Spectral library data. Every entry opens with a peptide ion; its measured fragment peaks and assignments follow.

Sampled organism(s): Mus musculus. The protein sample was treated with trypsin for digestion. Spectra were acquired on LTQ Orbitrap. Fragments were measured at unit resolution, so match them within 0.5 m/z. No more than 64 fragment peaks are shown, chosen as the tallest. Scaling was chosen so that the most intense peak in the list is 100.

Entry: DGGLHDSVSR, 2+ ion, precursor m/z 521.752
158.11 6 y1-17
175.16 20 y1
206.11 19
229.50 7
230.12 6 b3
233.03 5
262.33 6 y2
278.17 9
283.22 5
298.66 18
300.04 12
301.00 15
303.30 11
321.26 40
338.31 8
350.74 33 y6^2+
351.46 8
375.13 5
392.37 6
407.24 8
415.28 5
416.25 6
417.15 5
431.34 5 y4-17
432.31 5
434.51 11
436.18 12
447.92 5
448.53 18 y4
449.38 6 y4 13C
456.41 14
457.72 10
459.50 5
460.27 5
461.13 6
462.30 6
463.14 5
464.56 84 y9^2+
468.95 5
470.19 5
476.39 9
477.20 9
478.33 8
480.44 10 b5
485.22 9
486.24 14
487.30 29
488.41 15
494.67 9
495.62 16
499.44 6
502.49 22
503.25 64
504.25 100
505.30 81
511.48 23
512.10 41
513.17 80 p-18^2+
514.00 9
563.46 31 y5
564.54 5 y5 13C
642.50 8
700.37 33 y6
701.59 16
Match confidence: 0.99

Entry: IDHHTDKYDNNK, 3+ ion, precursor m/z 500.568
229.16 1
327.25 1
348.25 2
351.20 2
375.23 6 y3
382.97 3
391.49 9 y6^2+
397.38 1
406.48 4
415.41 8 b7-18^2+
418.87 6
424.71 27
448.93 2 y7^2+
457.24 3
463.12 2
471.32 2
473.80 2
474.61 4
477.31 7
479.24 1
480.15 3
482.43 3
483.15 19
485.28 2
488.20 7
488.88 100
490.36 7
491.30 2
492.05 1
494.67 2
545.32 2
546.02 1
554.47 13 b9-18^2+
559.06 4
563.40 3 b9^2+
568.05 9 y9^2+
611.88 2
618.77 2
619.80 1
620.81 2
627.55 4
636.53 15 y10^2+
637.57 2
651.30 1
652.00 1
653.34 11 y5
654.43 3 y5 13C
659.71 3
660.53 2
668.20 3
668.82 4
669.43 2
676.24 1
677.54 6
683.28 2
684.73 2
685.47 2
686.18 3
693.88 4 y11^2+
694.59 3
701.34 6
702.38 1
719.37 2 b6
781.43 2 y6
Match confidence: 0.99

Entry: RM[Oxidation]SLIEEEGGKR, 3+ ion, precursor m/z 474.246
175.03 11 y1
264.66 5
288.18 4
299.30 4
315.28 3
329.23 13 y6-18^2+
330.07 4
342.29 3
345.32 4
360.18 3 y3
371.09 3
385.16 7
386.12 4
387.29 3
389.03 3
393.68 6
395.09 9
396.25 5
399.26 4
401.32 3
402.08 4
403.13 5
411.10 4
412.23 4
413.11 4
414.29 5
415.16 4
416.25 5
417.37 12 y4
421.25 3
426.97 5
428.16 6
429.20 8
430.30 7
437.34 5
438.29 14 b7^2+
439.21 13
440.40 5
442.39 4
443.07 4
444.16 5
446.08 3
447.18 6
452.23 6
453.26 69
455.22 98
456.37 100
457.26 23
458.41 3
459.33 7 y8^2+
462.31 7
463.68 6
464.60 27
465.60 12
467.11 4
504.45 8
546.27 9 y5
553.35 3
617.35 8 b5
618.47 3 b5 13C
675.47 5 y6
746.41 6 b6
804.51 4 y7
875.55 4 b7
Match confidence: 0.99

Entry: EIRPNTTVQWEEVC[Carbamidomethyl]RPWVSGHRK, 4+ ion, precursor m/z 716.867
379.93 8
447.72 12
546.04 12
547.70 6
562.12 10 y9^2+
584.50 12 y5
603.58 11
604.67 20
609.68 21
613.65 15 b10^2+
642.07 31 y10^2+
643.14 7
646.31 19
646.97 25
652.48 16
677.91 9 b11^2+
678.96 7
680.53 7
683.57 6
684.98 35 y16^3+
685.96 13
686.67 6
691.65 31 y11^2+
692.47 12
693.21 9
694.50 7
695.41 7
698.50 19
699.41 11
700.44 9
701.77 7
704.35 6
705.29 8
707.29 26
708.05 12
708.77 15
742.63 7 b12^2+
747.13 8
755.89 40 y12^2+
756.64 47
794.48 12 b7-18
811.77 16
812.51 14 b7
820.79 85 y13^2+
821.68 18
850.13 7
893.61 8
904.66 7 y14-18^2+
907.19 7
911.39 23 b8
912.82 23
913.70 100 y14^2+
914.87 42
950.39 9 b15^2+
968.30 7
969.03 16
969.80 28
977.42 17 y15^2+
978.39 36
1039.51 24 b9
1040.61 11 b9 13C
1059.64 6
1090.33 8
1091.76 9 b17^2+
Match confidence: 0.99

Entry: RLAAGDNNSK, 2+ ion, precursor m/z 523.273
216.31 2
230.23 3
234.10 5 y2
248.17 2
341.31 5 b3
377.26 3
406.62 2
412.39 7 b4
427.55 2
433.08 3
442.05 3
444.10 2
445.33 7
446.27 2
448.45 2
450.42 6
454.00 2
458.42 3
459.55 3
461.53 4
462.30 28 y4
463.28 8 y4 13C
469.38 3 b5
470.45 3
471.55 2
474.79 2
477.86 2
487.37 4
488.14 5
488.97 4
490.01 2
495.03 2
496.81 4
497.48 11
504.09 3
505.50 26
506.44 24
513.67 8
514.87 100
515.90 5
567.25 3
584.48 53 b6
585.45 12 b6 13C
698.50 8 b7
699.41 3 b7 13C
715.30 3
776.35 3 y8
784.38 2
803.53 2
812.43 14 b8
813.44 7 b8 13C
871.46 3
872.42 3
881.41 4 b9-18
882.48 4
889.69 4
898.77 2
899.42 14 b9
900.41 10
901.47 2
916.98 3
917.62 3
918.59 2
986.56 2
Match confidence: 0.99